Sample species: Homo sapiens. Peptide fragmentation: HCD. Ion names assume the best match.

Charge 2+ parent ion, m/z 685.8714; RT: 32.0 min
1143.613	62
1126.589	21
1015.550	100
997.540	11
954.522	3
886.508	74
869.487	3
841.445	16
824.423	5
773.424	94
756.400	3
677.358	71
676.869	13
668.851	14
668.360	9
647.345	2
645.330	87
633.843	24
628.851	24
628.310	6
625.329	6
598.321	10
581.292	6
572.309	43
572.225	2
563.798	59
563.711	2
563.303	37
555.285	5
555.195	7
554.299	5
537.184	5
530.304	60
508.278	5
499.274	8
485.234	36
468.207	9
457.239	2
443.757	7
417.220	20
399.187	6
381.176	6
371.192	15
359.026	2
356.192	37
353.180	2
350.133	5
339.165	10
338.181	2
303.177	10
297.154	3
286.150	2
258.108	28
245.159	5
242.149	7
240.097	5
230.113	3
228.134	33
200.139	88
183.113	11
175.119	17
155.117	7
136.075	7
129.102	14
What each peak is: 175.12 y1, 200.14 a2, 228.13 b2, 230.11 int QE-CO, 240.10 int QE-H2O, 242.15 int LQ, 258.11 int QE, 286.15 y2-NH3, 303.18 y2, 338.18 b3-H2O, 339.17 b3-NH3, 353.18 int LQE-H2O, 356.19 b3, 371.19 int LQE, 417.22 y3, 443.76 y7²⁺, 457.24 a4, 468.21 b4-NH3, 485.23 b4, 499.27 y8-H2O²⁺, 508.28 y8²⁺, 530.30 y4, 563.30 y9-H2O²⁺, 563.80 y9-NH3²⁺, 572.31 y9²⁺, 581.29 b5-NH3, 598.32 b5, 628.31 y5-NH3, 628.85 y10²⁺, 645.33 y5, 676.87 precursor-H2O²⁺, 677.36 precursor-NH3²⁺, 756.40 y6-NH3, 773.42 y6, 841.45 b7, 869.49 y7-NH3, 886.51 y7, 954.52 b8, 997.54 y8-H2O, 1015.55 y8, 1126.59 y9-NH3, 1143.61 y9
Sequences that fit:
1. NLQELKDLNQR, 0.99
Mods: none; Precursor mass error: -2.3 ppm; Intensity explained: 88%; Bonds covered: 10 of 10; Source protein: Splicing factor YJU2 (YJU2, Q9BW85); Position in protein: 153-163; Species: Homo sapiens; Measured neutral mass: 1369.728 Da